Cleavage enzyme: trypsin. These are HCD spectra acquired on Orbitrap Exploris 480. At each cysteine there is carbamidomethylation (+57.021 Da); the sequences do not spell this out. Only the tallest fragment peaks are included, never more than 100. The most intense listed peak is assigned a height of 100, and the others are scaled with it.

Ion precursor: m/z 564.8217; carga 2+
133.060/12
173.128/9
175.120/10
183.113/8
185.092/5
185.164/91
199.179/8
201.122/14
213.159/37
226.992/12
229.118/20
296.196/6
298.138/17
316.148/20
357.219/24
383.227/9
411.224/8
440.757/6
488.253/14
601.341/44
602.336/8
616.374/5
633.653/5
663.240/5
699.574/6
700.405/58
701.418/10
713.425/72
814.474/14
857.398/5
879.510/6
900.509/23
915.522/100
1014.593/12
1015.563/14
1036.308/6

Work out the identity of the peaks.
175.120 y1 +R; 488.253 y4 +QQG; 601.341 y5 +I; 700.405 y6 +V; 900.509 y8 +SI; 1015.563 y9 +D; 229.118 b2 +LD; 316.148 b3 +S; 298.138 b3-18; 411.224 b4-18; 201.122 a2

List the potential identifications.
LDSIVIQQGR
Assignment confidence: high, 99%
Not ruled out: nothing close

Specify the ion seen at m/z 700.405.
It is y6 at m/z 700.405: the last 6 residues (VIQQGR), charge 1+.

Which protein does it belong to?
SWI/SNF-related matrix-associated actin-dependent regulator of chromatin subfamily A member 5 (SMARCA5, O60264), residues 627 to 636 (shared; other genes: 1).